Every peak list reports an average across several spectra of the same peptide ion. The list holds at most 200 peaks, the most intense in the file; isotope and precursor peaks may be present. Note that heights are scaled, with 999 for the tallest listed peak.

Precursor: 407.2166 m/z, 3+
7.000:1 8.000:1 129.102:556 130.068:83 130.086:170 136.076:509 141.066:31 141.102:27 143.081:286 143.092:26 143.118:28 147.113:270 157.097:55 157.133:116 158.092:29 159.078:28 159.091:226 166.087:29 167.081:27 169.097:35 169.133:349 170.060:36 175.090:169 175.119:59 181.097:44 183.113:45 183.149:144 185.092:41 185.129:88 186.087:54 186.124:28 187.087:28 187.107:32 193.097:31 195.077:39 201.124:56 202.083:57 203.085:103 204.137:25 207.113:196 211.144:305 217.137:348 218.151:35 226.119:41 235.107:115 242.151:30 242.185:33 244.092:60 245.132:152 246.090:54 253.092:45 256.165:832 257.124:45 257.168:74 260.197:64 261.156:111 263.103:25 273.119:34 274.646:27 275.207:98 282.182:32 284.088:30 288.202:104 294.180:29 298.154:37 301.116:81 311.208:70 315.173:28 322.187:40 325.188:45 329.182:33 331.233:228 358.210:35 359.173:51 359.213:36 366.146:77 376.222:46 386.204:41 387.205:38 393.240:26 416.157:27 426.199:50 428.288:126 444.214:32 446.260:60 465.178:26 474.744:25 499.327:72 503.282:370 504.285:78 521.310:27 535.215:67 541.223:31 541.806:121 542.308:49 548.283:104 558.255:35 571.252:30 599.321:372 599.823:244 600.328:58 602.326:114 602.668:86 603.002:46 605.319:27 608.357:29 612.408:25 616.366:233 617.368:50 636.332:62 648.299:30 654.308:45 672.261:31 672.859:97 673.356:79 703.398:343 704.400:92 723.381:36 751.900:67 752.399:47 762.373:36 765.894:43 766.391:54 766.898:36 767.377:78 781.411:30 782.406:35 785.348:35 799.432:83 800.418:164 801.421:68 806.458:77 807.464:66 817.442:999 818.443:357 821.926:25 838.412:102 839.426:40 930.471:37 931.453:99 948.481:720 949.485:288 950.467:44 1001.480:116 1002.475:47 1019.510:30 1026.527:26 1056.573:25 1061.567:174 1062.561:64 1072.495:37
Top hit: AALM(+15.99)NSLGDALK, confident, 99%
Calculated monoisotopic mass: 1218.6278 Da
Intensity explained: 36%
Bonds covered: 10 of 11
Organism: Escherichia coli
Order not fixed by the main ion series: none
Fragment annotation: y1 (147.113), y2 (260.197), y3 (331.233), y4 (446.260), y5 (503.282), y6 (616.366), y7 (703.398), y8 (817.442), b2 (143.081), b3 (256.165), y1-H2O (129.102), y1-NH3 (130.086), y2-H2O (242.185), y8-H2O (799.432), y8-NH3 (800.418), GDA internal (244.092), b3 iso1 (257.168), y5 iso1 (504.285), y6 iso1 (617.368), y7 iso1 (704.400), y8-NH3 iso1 (801.421), y8 iso1 (818.443)

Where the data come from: The sample was sourced from Escherichia coli. The fragments were produced by HCD.